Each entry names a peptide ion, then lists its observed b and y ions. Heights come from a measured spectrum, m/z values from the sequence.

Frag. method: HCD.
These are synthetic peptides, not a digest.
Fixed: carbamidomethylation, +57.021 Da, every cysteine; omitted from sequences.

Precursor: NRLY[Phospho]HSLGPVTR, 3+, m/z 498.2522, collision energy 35
m/z:175.119 intensity:250 annotation:y1
m/z:236.648 intensity:140 annotation:y4++
m/z:271.151 intensity:90 annotation:b2
m/z:276.167 intensity:70 annotation:y2
m/z:375.235 intensity:80 annotation:y3
m/z:382.666 intensity:539 annotation:b5++
m/z:384.235 intensity:110 annotation:b3
m/z:426.182 intensity:420 annotation:b6++
m/z:472.288 intensity:320 annotation:y4
m/z:511.234 intensity:80 annotation:b8++
m/z:529.309 intensity:999 annotation:y5
m/z:627.265 intensity:350 annotation:b4
m/z:642.393 intensity:370 annotation:y6
m/z:729.425 intensity:380 annotation:y7
m/z:764.324 intensity:90 annotation:b5

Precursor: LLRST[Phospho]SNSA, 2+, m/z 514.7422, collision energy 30
m/z:177.087 intensity:999 annotation:y2
m/z:227.175 intensity:190 annotation:b2
m/z:383.277 intensity:370 annotation:b3
m/z:426.702 intensity:110 annotation:b7++
m/z:470.218 intensity:410 annotation:b8++
m/z:470.309 intensity:170 annotation:b4
m/z:651.323 intensity:130 annotation:b5
m/z:738.355 intensity:110 annotation:b6
m/z:802.309 intensity:170 annotation:y7
m/z:852.398 intensity:899 annotation:b7
m/z:915.393 intensity:110 annotation:y8
m/z:939.430 intensity:70 annotation:b8

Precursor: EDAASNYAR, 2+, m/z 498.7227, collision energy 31
m/z:175.119 intensity:100 annotation:y1
m/z:245.077 intensity:180 annotation:b2
m/z:246.156 intensity:120 annotation:y2
m/z:305.651 intensity:10 annotation:y5++
m/z:316.114 intensity:90 annotation:b3
m/z:409.219 intensity:170 annotation:y3
m/z:523.262 intensity:280 annotation:y4
m/z:610.294 intensity:999 annotation:y5
m/z:681.331 intensity:430 annotation:y6
m/z:752.369 intensity:320 annotation:y7
m/z:867.396 intensity:70 annotation:y8

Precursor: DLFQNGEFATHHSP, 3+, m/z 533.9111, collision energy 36
m/z:116.071 intensity:999 annotation:y1
m/z:203.103 intensity:480 annotation:y2
m/z:229.118 intensity:929 annotation:b2
m/z:340.162 intensity:320 annotation:y3
m/z:376.187 intensity:110 annotation:b3
m/z:398.690 intensity:90 annotation:y7++
m/z:463.212 intensity:220 annotation:y8++
m/z:477.220 intensity:180 annotation:y4
m/z:491.723 intensity:110 annotation:y9++
m/z:548.744 intensity:170 annotation:y10++
m/z:578.268 intensity:230 annotation:y5
m/z:649.305 intensity:200 annotation:y6
m/z:796.374 intensity:270 annotation:y7
m/z:982.438 intensity:280 annotation:y9
m/z:1096.481 intensity:220 annotation:y10

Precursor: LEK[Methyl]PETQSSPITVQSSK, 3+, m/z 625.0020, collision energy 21
m/z:243.134 intensity:30 annotation:b2
m/z:321.177 intensity:50 annotation:y3
m/z:325.179 intensity:10 annotation:y6++
m/z:356.697 intensity:10 annotation:b6++
m/z:385.245 intensity:30 annotation:b3
m/z:420.727 intensity:170 annotation:b7++
m/z:430.248 intensity:999 annotation:y8++
m/z:449.235 intensity:40 annotation:y4
m/z:464.243 intensity:150 annotation:b8++
m/z:473.764 intensity:170 annotation:y9++
m/z:507.759 intensity:220 annotation:b9++
m/z:517.280 intensity:50 annotation:y10++
m/z:548.304 intensity:60 annotation:y5
m/z:556.285 intensity:40 annotation:b10++
m/z:581.309 intensity:20 annotation:y11++
m/z:611.340 intensity:20 annotation:b5
m/z:612.827 intensity:60 annotation:b11++
m/z:631.833 intensity:10 annotation:y12++
m/z:649.352 intensity:200 annotation:y6
m/z:663.351 intensity:40 annotation:b12++
m/z:712.388 intensity:40 annotation:b6
m/z:712.885 intensity:10 annotation:b13++
m/z:744.881 intensity:20 annotation:y14++
m/z:762.436 intensity:80 annotation:y7
m/z:776.914 intensity:20 annotation:b14++
m/z:815.936 intensity:50 annotation:y15++
m/z:840.446 intensity:90 annotation:b7
m/z:859.488 intensity:969 annotation:y8
m/z:880.457 intensity:10 annotation:y16++
m/z:927.478 intensity:100 annotation:b8
m/z:946.520 intensity:90 annotation:y9
m/z:1014.510 intensity:320 annotation:b9
m/z:1033.552 intensity:140 annotation:y10

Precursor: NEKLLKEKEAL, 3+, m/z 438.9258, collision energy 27
m/z:132.102 intensity:320 annotation:y1
m/z:203.139 intensity:100 annotation:y2
m/z:244.093 intensity:110 annotation:b2
m/z:332.182 intensity:20 annotation:y3
m/z:359.211 intensity:150 annotation:y6++
m/z:372.188 intensity:40 annotation:b3
m/z:415.753 intensity:80 annotation:y7++
m/z:428.250 intensity:30 annotation:b7++
m/z:460.277 intensity:90 annotation:y4
m/z:472.295 intensity:180 annotation:y8++
m/z:485.272 intensity:160 annotation:b4
m/z:492.298 intensity:50 annotation:b8++
m/z:536.342 intensity:789 annotation:y9++
m/z:556.819 intensity:80 annotation:b9++
m/z:589.319 intensity:310 annotation:y5
m/z:592.338 intensity:440 annotation:b10++
m/z:598.356 intensity:120 annotation:b5
m/z:600.864 intensity:999 annotation:y10++
m/z:717.414 intensity:200 annotation:y6
m/z:830.498 intensity:90 annotation:y7
m/z:943.582 intensity:50 annotation:y8

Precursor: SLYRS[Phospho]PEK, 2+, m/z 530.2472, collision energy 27
m/z:147.113 intensity:999 annotation:y1
m/z:201.123 intensity:410 annotation:b2
m/z:276.155 intensity:100 annotation:y2
m/z:373.208 intensity:829 annotation:y3
m/z:430.189 intensity:420 annotation:y6++
m/z:486.731 intensity:150 annotation:y7++
m/z:520.288 intensity:150 annotation:b4
m/z:687.286 intensity:480 annotation:b5
m/z:696.308 intensity:160 annotation:y5
m/z:859.371 intensity:539 annotation:y6
m/z:913.382 intensity:779 annotation:b7

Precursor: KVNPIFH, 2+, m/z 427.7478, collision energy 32
m/z:156.077 intensity:999 annotation:y1
m/z:228.171 intensity:60 annotation:b2
m/z:257.145 intensity:40 annotation:y4++
m/z:303.145 intensity:739 annotation:y2
m/z:342.214 intensity:80 annotation:b3
m/z:416.229 intensity:60 annotation:y3
m/z:439.266 intensity:30 annotation:b4
m/z:513.282 intensity:380 annotation:y4
m/z:552.350 intensity:50 annotation:b5
m/z:627.325 intensity:250 annotation:y5
m/z:699.419 intensity:60 annotation:b6
m/z:726.393 intensity:110 annotation:y6

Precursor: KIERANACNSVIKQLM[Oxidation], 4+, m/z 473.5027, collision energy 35
m/z:166.053 intensity:999 annotation:y1
m/z:242.186 intensity:156 annotation:b2
m/z:279.137 intensity:117 annotation:y2
m/z:324.691 intensity:39 annotation:y5++
m/z:356.709 intensity:52 annotation:b6++
m/z:382.189 intensity:130 annotation:b10+++
m/z:392.227 intensity:195 annotation:b7++
m/z:407.196 intensity:117 annotation:y3
m/z:472.243 intensity:221 annotation:b8++
m/z:529.264 intensity:480 annotation:b9++
m/z:535.291 intensity:402 annotation:y4
m/z:572.780 intensity:298 annotation:b10++
m/z:588.303 intensity:39 annotation:y15+++
m/z:622.314 intensity:52 annotation:b11++
m/z:648.375 intensity:532 annotation:y5
m/z:747.443 intensity:39 annotation:y6
m/z:783.447 intensity:52 annotation:b7
m/z:943.478 intensity:26 annotation:b8